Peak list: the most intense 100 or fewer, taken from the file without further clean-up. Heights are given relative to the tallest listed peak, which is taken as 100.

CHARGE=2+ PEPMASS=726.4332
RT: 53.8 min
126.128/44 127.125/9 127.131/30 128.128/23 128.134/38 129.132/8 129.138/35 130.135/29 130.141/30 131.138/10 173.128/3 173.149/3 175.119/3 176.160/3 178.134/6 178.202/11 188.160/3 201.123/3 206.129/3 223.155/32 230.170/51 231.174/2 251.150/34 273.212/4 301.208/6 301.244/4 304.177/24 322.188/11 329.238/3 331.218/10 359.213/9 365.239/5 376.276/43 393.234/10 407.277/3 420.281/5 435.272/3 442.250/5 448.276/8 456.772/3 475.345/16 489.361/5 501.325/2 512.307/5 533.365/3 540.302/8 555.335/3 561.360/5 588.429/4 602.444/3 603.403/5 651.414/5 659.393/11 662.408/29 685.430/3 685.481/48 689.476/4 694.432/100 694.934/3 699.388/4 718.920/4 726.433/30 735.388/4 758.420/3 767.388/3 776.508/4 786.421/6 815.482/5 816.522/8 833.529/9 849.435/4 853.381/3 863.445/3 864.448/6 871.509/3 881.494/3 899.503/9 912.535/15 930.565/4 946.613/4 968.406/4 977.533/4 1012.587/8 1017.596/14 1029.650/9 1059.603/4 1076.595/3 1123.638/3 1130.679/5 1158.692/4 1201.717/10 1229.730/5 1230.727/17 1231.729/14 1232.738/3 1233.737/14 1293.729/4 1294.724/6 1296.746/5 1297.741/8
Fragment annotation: 376.28 = y1, 475.35 = y2, 588.43 = y3, 685.48 = y4, 816.52 = y5, 930.57 = y6, 1017.60 = y7, 1130.68 = y8, 1201.72 = y9, 251.15 = b2, 322.19 = b3, 435.27 = b4, 767.39 = b7, 864.45 = b8, 977.53 = b9, 1076.60 = b10, 304.18 = b3-H2O, 223.16 = a2, 407.28 = a4, 726.43 = precursor^2+, 230.17 = whole tag, 126.13 = tag reporter, 127.13 = tag reporter, 127.13 = tag reporter, 128.13 = tag reporter, 128.13 = tag reporter, 129.13 = tag reporter, 129.14 = tag reporter, 130.14 = tag reporter, 130.14 = tag reporter, 131.14 = tag reporter, 231.17 = whole tag M+1
Candidate: HLAISNMPLVK(tmt)
Estimated confidence: 0.99
Modified residues: a TMT 6/10/11-plex tag on K11
Molecular formula: C63[13C]4H115N16[15N]O16S
Theoretical neutral mass: 1450.8533 Da
Error: -1.0 ppm
Intensity explained: 56%
Bonds covered: 9 of 10

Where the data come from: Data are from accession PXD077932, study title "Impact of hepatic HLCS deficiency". Biological source: Mus musculus. Recorded for this sample: run type: fraction series; material: liver; genotype: Hlcs floxed; time: 24 h fasted; tmt mix: eGFP-injected control and iCre-injected Hlcs liver knockout; fraction: 6. Protein digestion was performed with trypsin. Instrument and fragmentation method: Orbitrap Fusion Lumos, HCD.